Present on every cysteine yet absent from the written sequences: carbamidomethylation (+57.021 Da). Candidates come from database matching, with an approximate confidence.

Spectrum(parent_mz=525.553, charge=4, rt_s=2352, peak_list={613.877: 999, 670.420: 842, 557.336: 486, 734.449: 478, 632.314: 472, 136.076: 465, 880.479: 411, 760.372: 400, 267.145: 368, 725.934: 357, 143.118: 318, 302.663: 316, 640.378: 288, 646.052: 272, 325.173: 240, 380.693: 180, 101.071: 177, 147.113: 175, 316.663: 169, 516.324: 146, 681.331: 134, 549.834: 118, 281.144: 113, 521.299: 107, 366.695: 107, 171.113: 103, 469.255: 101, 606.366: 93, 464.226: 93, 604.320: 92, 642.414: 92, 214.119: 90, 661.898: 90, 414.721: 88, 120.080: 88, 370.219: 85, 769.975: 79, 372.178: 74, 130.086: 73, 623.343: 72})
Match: YGRSPAQILLRWQVQRK 0.99
Elemental formula: C95H155N31O23
Monoisotopic mass: 2098.1912 Da
Protein's organism: Homo sapiens
Neutral mass: 2098.183 Da
Order not fixed by the main ion series: G2-S4, L10-R16
Matched peaks:
- Q immonium, 101.071
- y1-17, 130.086
- Y immonium, 136.076
- y1, 147.113
- b5^2, 281.144
- b6^2, 316.663
- b7-17^2, 372.178
- b7^2, 380.693
- b4, 464.226
- precursor-17^4, 521.299
- y8^2, 557.336
- a6, 604.320
- y9^2, 613.877
- b6, 632.314
- y16^3, 646.052
- y10-17^2, 661.898
- y10^2, 670.420
- y11-17^2, 725.934
- y11^2, 734.449
- b7, 760.372
- y12^2, 769.975

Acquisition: Species sampled: Homo sapiens. The protein sample was treated with trypsin for digestion. MS/MS fragmentation: HCD.